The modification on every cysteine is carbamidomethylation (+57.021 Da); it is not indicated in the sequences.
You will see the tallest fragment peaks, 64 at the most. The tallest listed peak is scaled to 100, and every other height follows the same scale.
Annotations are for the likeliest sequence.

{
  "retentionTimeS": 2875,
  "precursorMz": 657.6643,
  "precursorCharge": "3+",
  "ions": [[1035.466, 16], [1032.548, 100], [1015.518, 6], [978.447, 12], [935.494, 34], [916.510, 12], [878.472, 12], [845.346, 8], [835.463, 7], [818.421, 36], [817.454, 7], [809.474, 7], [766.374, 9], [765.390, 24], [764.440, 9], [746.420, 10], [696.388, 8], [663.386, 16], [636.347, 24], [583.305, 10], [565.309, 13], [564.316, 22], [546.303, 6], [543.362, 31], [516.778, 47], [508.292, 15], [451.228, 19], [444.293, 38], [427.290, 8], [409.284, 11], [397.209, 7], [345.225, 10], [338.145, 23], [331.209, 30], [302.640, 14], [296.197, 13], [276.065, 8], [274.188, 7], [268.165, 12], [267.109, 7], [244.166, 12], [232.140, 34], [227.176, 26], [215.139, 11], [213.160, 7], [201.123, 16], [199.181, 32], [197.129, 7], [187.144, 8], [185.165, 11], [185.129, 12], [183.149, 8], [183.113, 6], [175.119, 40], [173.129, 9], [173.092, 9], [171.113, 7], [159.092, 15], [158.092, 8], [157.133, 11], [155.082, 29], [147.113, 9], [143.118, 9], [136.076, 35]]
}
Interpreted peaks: 175.119 y1 +R; 232.140 y2 +G; 331.209 y3 +V; 444.293 y4 +I; 543.362 y5 +V; 818.421 y7 +CD; 978.447 y8 +C; 1035.466 y9 +G; 338.145 b3 +EAH; 451.228 b4 +I; 564.316 b5 +L; 663.386 b6 +V; 764.440 b7 +T; 835.463 b8 +A; 158.092 y1-NH3; 546.303 b5-H2O; 746.420 b7-H2O; 817.454 b8-H2O; 173.092 a2
Call: EAHILVTATGCCDVIVGR
Probability: 0.99
Not ruled out: none found
Modified residues: only the fixed ones
Mass error: -0.2 ppm
Matched intensity: 35%
Backbone bonds with an ion: 14 of 17
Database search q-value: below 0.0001
Species: Echinococcus multilocularis
Measured neutral mass: 1969.971 Da
Likely interfering peptide: ILLSLADTIPGLEQYAVR/3 at m/z 658.04, with 227.176 b2; 274.188 y2; 345.225 y3; 427.290 b4; 636.347 y5; 765.390 y6; 878.472 y7; 935.494 y8; 1032.548 y9

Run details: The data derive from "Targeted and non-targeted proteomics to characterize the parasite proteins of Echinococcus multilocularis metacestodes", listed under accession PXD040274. Species sampled: Echinococcus multilocularis. The sample: material: metacestode vesicle tissue; method: nanoLC C18, Q Exactive, data-dependent label-free. The peptides come from proteins digested with trypsin. Fragmented by HCD.